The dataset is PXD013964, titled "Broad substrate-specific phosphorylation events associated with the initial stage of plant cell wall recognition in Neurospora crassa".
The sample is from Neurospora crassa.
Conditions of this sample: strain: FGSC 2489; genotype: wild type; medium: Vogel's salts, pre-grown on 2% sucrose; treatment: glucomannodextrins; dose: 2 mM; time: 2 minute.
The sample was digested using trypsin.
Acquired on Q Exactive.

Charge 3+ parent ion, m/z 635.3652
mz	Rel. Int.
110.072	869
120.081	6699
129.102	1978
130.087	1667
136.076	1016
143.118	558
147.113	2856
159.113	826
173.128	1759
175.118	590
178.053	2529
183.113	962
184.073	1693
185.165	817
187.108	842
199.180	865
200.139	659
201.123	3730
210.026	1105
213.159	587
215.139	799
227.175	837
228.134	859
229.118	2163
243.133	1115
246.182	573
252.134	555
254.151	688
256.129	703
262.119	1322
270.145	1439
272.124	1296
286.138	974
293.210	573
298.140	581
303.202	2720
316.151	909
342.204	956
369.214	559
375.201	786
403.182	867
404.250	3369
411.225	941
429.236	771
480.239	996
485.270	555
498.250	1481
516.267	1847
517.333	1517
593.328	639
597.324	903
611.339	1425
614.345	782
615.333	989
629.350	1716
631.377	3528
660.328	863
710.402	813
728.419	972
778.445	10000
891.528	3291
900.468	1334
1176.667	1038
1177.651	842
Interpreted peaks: 147.113 (y1 +K); 246.182 (y2 +V); 303.202 (y3 +G); 404.250 (y4 +T); 517.333 (y5 +L); 631.377 (y6 +N); 778.445 (y7 +F); 891.528 (y8 +L); 1176.667 (y11 +GDL); 201.123 (b2 +LS); 516.267 (b5 +SVE); 629.350 (b6 +L); 728.419 (b7 +V); 900.468 (b9 +GD); 129.102 (y1-H2O); 130.087 (y1-NH3); 614.345 (y6-NH3); 183.113 (b2-H2O); 270.145 (b3-H2O); 369.214 (b4-H2O); 498.250 (b5-H2O); 611.339 (b6-H2O); 710.402 (b7-H2O); 173.128 (a2); 159.113 (SV-CO internal); 185.165 (LV-CO internal); 187.108 (SV internal); 199.180 (LL-CO internal); 200.139 (NL-CO internal); 213.159 (LV internal); 215.139 (LT internal); 227.175 (LL internal); 228.134 (NL internal); 229.118 (VE internal); 243.133 (EL internal); 262.119 (FN internal); 272.124 (VGD internal); 286.138 (GDL internal); 298.140 (SVE-H2O internal); 316.151 (SVE internal); 342.204 (VEL internal); 375.201 (LFN internal); 403.182 (SSVE internal); 429.236 (SVEL internal); 120.081 (imm. F)
Matches: {"LSSVELVGDLLFNLTGVK": "99%"}
Formula: C87H146N20O27
Mass error: +3.7 ppm
Intensity explained: 81%
Bond coverage: 13 of 17
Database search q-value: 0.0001
Neutral mass: 1903.074 Da
Order not fixed by the main ion series: L1-S2, S3-E5, G8-D9